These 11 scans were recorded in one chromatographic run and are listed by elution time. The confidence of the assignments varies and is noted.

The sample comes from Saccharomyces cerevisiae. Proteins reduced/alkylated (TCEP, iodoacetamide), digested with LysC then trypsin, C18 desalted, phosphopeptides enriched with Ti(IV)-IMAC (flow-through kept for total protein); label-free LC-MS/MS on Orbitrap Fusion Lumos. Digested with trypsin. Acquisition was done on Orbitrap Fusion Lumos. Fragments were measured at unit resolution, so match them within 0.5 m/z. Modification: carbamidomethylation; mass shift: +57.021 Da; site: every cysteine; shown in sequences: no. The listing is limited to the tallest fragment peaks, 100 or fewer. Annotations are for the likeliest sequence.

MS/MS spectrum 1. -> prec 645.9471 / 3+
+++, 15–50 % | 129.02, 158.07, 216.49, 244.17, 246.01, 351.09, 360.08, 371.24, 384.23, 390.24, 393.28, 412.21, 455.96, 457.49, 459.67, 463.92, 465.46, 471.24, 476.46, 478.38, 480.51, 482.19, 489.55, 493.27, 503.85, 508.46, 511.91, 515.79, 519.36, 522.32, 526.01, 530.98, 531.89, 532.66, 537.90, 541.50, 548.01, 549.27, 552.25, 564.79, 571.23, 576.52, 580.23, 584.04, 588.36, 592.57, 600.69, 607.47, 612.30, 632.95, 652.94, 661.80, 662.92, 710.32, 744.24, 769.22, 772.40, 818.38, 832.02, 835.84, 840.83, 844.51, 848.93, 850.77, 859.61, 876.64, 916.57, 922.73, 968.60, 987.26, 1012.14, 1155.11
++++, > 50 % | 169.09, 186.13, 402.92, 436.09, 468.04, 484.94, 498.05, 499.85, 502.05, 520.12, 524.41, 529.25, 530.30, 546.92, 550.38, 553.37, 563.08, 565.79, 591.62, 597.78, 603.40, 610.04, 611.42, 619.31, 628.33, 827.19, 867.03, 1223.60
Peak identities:
  390.24 y_3
  619.31 y_5
  968.60 y_8
  632.95 y_10(2+)
  818.38 y_14(2+)
  186.13 b_2
  564.79 b_16-98(3+)
  158.07 a_2
  484.94 y_8(2+) or b_9(2+)
  769.22 b_8-18 or y_14-98(2+)
Potential peptides:
1. NADTNVGDT[Phospho]PDHTQDKK | 0.98
Chemical formula: C74H119N24O35P | Bond coverage: 6 of 16 | From protein: ATP-dependent RNA helicase DOB1 (MTR4, P47047)

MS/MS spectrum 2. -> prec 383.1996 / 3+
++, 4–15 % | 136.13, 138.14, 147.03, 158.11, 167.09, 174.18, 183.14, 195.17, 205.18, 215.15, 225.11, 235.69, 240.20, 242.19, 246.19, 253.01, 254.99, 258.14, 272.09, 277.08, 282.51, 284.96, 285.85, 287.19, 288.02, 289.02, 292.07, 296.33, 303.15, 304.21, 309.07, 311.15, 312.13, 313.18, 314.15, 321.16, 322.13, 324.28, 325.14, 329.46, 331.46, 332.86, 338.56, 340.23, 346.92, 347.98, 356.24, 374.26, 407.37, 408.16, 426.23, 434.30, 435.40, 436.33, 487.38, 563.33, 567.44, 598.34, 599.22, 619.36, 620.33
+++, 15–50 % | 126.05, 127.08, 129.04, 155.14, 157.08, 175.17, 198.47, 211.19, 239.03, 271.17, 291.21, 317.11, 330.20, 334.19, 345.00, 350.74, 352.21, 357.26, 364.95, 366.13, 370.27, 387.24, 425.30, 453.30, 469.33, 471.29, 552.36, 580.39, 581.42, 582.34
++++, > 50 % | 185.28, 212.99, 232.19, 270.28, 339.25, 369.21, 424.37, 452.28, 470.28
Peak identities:
  175.17 y_1
  232.19 y_2
  369.21 y_3
  185.28 y_3(2+)
  270.28 b_2
  357.26 b_3
  470.28 b_4
  235.69 b_4(2+)
  598.34 b_5
  242.19 a_2
  487.38 b_8(2+) or y_8-18(2+)
  350.74 precursor-98(3+)
  471.29 b_4 iso1
Potential peptides:
1. RISLQT[Phospho]HGR | 0.55
2. RIS[Phospho]LQTHGR | 0.45
Same sequence; the site is what is uncertain.
From protein: Protein kinase C-like 1 (PKC1, P24583)

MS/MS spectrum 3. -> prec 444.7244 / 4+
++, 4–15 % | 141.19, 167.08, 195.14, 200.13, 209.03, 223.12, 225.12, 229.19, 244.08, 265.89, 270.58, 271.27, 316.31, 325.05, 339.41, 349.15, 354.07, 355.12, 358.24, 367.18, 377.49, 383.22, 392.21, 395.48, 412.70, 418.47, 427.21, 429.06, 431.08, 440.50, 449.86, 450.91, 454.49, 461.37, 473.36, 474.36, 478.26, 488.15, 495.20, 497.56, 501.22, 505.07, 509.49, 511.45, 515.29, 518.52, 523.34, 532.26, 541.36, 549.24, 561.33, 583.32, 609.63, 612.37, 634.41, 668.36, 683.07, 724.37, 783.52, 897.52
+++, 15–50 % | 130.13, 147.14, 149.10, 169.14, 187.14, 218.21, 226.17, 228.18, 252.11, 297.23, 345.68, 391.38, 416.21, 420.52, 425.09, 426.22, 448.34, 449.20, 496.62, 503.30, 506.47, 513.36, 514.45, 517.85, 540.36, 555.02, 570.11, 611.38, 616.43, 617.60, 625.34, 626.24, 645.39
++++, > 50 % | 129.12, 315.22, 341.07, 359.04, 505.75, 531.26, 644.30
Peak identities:
  147.14 y_1
  218.21 y_2
  315.22 y_3
  540.36 y_5
  668.36 y_6
  783.52 y_7
  897.52 y_8
  449.20 y_8(2+)
  517.85 y_9(2+)
  345.68 y_9(3+)
  461.37 y_12(3+)
  228.18 b_2
  555.02 b_9(2+)
  426.22 y_4-17
  523.34 y_5-17
  149.10 b_3-98(2+)
  531.26 b_5-98
  644.30 b_6-98
  724.37 b_6-18
  391.38 b_7-98(2+)
  448.34 b_8-98(2+)
  505.75 b_9-98(2+)
  367.18 a_3
  129.12 a_1 or y_1-18
  200.13 a_2 or y_2-18
  297.23 b_3-98 or y_3-18
  420.52 precursor-98(4+)
  532.26 b_5-98 iso1
  541.36 y_5 iso1
  645.39 b_6-98 iso1
Potential peptides:
1. RAS[Phospho]FSLHNDKPQPAK | 0.98
Chemical formula: C74H119N24O25P | Bond coverage: 10 of 14 | From protein: MAP-homologous protein 1 (MHP1, P43638)

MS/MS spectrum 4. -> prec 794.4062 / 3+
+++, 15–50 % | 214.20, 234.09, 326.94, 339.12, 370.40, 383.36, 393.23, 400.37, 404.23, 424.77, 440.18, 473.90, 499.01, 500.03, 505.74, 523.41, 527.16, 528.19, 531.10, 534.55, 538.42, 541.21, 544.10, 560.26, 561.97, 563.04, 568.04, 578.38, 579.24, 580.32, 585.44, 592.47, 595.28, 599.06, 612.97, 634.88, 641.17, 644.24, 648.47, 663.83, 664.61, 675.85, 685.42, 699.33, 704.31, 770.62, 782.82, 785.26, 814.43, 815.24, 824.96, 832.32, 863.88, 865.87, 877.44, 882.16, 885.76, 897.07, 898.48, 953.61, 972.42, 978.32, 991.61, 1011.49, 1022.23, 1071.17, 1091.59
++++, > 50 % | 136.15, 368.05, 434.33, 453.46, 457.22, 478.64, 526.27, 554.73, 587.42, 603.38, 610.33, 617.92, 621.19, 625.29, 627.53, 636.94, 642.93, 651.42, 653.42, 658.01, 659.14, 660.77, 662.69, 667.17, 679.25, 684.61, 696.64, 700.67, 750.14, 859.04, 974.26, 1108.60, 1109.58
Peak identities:
  400.37 y_3
  457.22 y_4
  1011.49 y_9
  1108.60 y_10
  972.42 b_9
  991.61 b_19(2+)
  1109.58 y_10 iso1
Potential peptides:
1. KKPESSSNNVSDPNNVNIGPQR | 0.90
Chemical formula: C97H161N33O37 | Bond coverage: 5 of 21 | From protein: Nitrogen permease reactivator protein (NPR1, P22211)

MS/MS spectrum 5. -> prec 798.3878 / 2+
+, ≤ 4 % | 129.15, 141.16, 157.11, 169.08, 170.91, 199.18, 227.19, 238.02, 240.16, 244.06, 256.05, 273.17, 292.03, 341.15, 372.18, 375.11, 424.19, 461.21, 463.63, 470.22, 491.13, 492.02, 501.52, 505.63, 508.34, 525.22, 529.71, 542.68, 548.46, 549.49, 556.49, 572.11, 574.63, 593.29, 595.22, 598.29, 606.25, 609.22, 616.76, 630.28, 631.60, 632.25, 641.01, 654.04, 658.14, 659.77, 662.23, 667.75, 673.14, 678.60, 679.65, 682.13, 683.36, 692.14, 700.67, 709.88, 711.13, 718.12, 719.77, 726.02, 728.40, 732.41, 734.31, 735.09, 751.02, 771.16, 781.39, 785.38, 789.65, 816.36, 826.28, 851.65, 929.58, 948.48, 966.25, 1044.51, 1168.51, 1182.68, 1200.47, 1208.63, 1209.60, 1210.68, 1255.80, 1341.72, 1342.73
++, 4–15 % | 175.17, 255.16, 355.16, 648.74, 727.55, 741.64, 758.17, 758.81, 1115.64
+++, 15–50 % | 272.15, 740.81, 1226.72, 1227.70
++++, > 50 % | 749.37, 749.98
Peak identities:
  175.17 y_1
  272.15 y_2
  244.06 b_2
  341.15 b_3
  255.16 y_2-17
  355.16 y_3-98
  1341.72 y_13-98
  525.22 b_5-17
  1226.72 b_12-98
  129.15 a_1
  929.58 a_9
  1115.64 a_11
  749.37 precursor-98(2+)
  1227.70 b_12-98 iso1
  1342.73 y_13-98 iso1
Potential peptides:
1. RSPSNLNSTSVT[Phospho]PR | 0.90
Chemical formula: C61H107N22O26P | Bond coverage: 4 of 13 | From protein: Tricalbin-3 (TCB3, Q03640)

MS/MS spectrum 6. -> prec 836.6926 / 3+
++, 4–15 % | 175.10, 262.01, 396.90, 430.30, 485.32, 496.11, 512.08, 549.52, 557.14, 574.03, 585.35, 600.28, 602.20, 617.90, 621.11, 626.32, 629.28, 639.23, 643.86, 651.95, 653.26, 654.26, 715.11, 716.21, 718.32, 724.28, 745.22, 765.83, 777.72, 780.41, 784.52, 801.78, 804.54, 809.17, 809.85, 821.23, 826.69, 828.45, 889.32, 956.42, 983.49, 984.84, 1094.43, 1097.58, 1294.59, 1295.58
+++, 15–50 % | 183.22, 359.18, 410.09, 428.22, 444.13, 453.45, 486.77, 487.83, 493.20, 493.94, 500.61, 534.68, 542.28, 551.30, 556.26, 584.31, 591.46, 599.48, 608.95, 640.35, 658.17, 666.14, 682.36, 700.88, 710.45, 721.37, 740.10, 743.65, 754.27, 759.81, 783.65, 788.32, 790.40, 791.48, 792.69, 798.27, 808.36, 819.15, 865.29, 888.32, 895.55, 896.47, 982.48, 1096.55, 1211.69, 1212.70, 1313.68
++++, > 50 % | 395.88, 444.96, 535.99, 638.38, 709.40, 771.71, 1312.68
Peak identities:
  175.10 y_1
  551.30 y_5
  638.38 y_6
  709.40 y_7
  808.36 y_8
  895.55 y_9
  982.48 y_10
  1096.55 y_11
  1211.69 y_12
  1312.68 y_13
  359.18 b_3
  542.28 b_9(2+)
  790.40 y_8-18
  428.22 b_4-98
  584.31 b_6-98
  721.37 b_7-98
  888.32 b_8-98
  444.96 b_8-98(2+)
  493.20 b_9-98(2+)
  639.23 y_6 iso1
  710.45 y_7 iso1
  809.17 y_8 iso1
  889.32 b_8-98 iso1
  896.47 y_9 iso1
  983.49 y_10 iso1
  1097.58 y_11 iso1
  1212.70 y_12 iso1
  1313.68 y_13 iso1
Potential peptides:
1. RSDS[Phospho]GVHS[Phospho]PITDNSSVASSTTSR | 0.90
2. RS[Phospho]DSGVHS[Phospho]PITDNSSVASSTTSR | 0.10
Same sequence; the site is what is uncertain.
Chemical formula: C92H156N32O46P2 | Bond coverage: 12 of 22 | From protein: Resistance to glucose repression protein 1 (REG1, Q00816)

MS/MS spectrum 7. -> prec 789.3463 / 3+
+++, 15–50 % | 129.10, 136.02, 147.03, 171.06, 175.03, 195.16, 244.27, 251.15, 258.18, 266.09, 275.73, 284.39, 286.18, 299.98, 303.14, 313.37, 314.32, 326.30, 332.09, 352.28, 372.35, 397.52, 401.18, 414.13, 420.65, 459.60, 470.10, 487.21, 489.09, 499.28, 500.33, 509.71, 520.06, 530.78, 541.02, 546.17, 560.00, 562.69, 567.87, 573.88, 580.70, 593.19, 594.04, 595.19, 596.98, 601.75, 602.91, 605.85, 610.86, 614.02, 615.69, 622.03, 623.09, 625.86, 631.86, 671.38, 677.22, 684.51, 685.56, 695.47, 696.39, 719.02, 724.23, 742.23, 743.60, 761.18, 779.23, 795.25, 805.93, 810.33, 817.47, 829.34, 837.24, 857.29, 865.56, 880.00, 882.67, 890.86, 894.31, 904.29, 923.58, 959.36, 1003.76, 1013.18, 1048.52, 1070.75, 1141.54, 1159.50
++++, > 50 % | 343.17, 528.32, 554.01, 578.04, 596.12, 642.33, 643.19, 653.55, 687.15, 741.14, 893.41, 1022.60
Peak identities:
  175.03 y_1
  343.17 y_3
  414.13 y_4
  528.32 y_5
  642.33 y_6
  893.41 b_8
  1159.50 y_11-98
  1013.18 y_19-98(2+)
  894.31 b_8 iso1
Potential peptides:
1. NEQHSPTVESS[Phospho]SFDVNNAPAR | 0.30
2. NEQHSPTVESSS[Phospho]FDVNNAPAR | 0.30
3. NEQHSPTVES[Phospho]SSFDVNNAPAR | 0.25
4. NEQHS[Phospho]PTVESSSFDVNNAPAR | 0.05
Same sequence; the site is what is uncertain.
From protein: Protein RCR2 (RCR2, Q03446)

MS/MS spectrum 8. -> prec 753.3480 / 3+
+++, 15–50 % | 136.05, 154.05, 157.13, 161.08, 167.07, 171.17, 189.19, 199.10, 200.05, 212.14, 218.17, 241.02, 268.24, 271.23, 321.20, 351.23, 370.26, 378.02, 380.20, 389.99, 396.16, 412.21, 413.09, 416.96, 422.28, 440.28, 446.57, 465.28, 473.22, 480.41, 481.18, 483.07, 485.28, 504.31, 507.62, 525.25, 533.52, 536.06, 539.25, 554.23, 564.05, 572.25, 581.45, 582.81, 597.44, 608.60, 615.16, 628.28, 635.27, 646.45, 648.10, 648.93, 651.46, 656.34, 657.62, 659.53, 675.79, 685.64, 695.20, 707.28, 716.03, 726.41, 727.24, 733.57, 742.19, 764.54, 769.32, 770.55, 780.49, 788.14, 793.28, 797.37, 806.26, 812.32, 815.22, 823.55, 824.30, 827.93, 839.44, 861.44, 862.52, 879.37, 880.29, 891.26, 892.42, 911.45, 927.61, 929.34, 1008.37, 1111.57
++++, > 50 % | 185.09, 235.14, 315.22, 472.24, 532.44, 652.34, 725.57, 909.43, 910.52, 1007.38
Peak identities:
  472.24 y_4
  823.55 y_7
  1007.38 y_9
  189.19 b_2
  839.44 b_9
  582.81 b_12(2+)
  157.13 y_1-18
  171.17 b_2-18
  268.24 b_3-18
  161.08 a_2
  628.28 b_7 or y_6-98
  725.57 b_8 or y_7-98
  473.22 y_4 iso1
  1008.37 y_9 iso1
Potential peptides:
1. TSPSPTGPNPNNSPSPSS[Phospho]PISR | 0.80
2. TSPSPTGPNPNNSPSPS[Phospho]SPISR | 0.05
Same sequence; the site is what is uncertain.
From protein: COPII coat assembly protein SEC16 (SEC16, P48415)

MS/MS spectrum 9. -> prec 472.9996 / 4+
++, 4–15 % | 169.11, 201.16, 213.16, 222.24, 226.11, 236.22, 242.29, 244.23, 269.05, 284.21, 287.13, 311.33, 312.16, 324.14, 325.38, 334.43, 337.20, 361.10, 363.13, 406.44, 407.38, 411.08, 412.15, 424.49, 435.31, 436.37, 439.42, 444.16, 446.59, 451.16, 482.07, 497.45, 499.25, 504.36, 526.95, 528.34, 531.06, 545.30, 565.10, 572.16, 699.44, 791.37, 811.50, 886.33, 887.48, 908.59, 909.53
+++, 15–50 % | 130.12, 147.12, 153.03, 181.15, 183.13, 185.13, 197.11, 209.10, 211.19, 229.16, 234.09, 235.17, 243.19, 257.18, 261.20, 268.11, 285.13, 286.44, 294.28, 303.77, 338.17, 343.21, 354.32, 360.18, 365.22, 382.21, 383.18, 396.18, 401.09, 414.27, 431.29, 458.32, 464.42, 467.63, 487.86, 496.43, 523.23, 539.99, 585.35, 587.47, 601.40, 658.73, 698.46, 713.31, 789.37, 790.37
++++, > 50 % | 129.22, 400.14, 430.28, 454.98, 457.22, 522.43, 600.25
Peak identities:
  147.12 y_1
  261.20 y_2
  360.18 y_3
  457.22 y_4
  585.35 y_5
  698.46 y_6
  811.50 y_7
  908.59 y_8
  454.98 y_8(2+)
  545.30 y_9(2+)
  400.14 b_3
  600.25 b_5
  713.31 b_6
  243.19 y_2-18
  343.21 y_3-17
  496.43 y_9-98(2+)
  539.99 b_9(2+) or y_10-98(2+)
  361.10 y_3 iso1
  458.32 y_4 iso1
  601.40 b_5 iso1
  699.44 y_6 iso1
Potential peptides:
1. DFHAELST[Phospho]PLLKPVNK | 0.90
2. DFHAELS[Phospho]TPLLKPVNK | 0.05
Same sequence; the site is what is uncertain.
Chemical formula: C83H134N21O27P | Bond coverage: 12 of 15 | From protein: Homocitrate synthase, mitochondrial (LYS21, Q12122)

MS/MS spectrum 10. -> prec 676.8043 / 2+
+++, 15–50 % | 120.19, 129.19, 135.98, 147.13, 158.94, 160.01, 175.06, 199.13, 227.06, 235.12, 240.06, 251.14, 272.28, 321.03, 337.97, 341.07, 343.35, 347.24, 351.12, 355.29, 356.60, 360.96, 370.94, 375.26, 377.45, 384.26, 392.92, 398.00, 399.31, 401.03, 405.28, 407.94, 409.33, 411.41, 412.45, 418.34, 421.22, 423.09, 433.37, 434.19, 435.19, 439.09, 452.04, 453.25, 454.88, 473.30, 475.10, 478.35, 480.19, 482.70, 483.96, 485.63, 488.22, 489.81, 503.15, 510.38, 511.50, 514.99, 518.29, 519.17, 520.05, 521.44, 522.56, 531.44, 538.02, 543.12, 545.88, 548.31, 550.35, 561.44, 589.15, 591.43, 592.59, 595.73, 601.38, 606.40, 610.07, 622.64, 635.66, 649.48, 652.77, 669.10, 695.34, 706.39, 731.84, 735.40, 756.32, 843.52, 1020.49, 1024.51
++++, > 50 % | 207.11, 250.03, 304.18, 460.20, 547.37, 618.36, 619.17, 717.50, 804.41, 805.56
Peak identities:
  175.06 y_1
  460.20 y_4
  547.37 y_5
  618.36 y_6
  717.50 y_7
  804.41 y_8
  235.12 b_2
  735.40 b_6
  1020.49 y_10-98
  304.18 b_3-98
  207.11 a_2
  120.19 imm. F
  548.31 y_5 iso1
  619.17 y_6 iso1
Potential peptides:
1. SFS[Phospho]FSVASPTSR | 0.90
2. S[Phospho]FSFSVASPTSR | 0.10
Same sequence; the site is what is uncertain.
Chemical formula: C56H86N15O22P | Bond coverage: 7 of 11 | From protein: Triacylglycerol lipase 4 (TGL4, P36165)

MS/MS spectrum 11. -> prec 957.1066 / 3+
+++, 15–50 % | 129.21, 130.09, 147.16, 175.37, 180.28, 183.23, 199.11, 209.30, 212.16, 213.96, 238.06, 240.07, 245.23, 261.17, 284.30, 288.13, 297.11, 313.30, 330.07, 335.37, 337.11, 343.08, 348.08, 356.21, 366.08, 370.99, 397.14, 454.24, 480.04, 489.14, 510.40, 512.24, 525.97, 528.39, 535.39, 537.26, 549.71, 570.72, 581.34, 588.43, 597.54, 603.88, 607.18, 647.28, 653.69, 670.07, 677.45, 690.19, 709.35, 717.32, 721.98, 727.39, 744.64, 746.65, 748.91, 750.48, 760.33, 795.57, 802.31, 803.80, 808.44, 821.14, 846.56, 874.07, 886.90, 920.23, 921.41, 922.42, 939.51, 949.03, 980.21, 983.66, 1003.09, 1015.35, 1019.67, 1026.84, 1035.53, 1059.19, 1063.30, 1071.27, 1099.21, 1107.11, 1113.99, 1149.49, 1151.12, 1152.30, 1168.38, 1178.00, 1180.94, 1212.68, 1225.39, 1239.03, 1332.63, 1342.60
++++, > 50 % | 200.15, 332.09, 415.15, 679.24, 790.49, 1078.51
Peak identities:
  147.16 y_1
  261.17 y_2
  332.09 y_3
  679.24 y_6
  808.44 y_7
  921.41 y_8
  356.21 b_3
  795.57 b_7
  1078.51 b_10-98
  200.15 a_2
Potential peptides:
1. NLKPDLNS[Phospho]DVEEDDGNLLESIM[Oxidation]ANK | 0.99
Chemical formula: C115H190N31O50PS | Bond coverage: 8 of 24 | From protein: rRNA biogenesis protein RRP36 (RRP36, Q12481)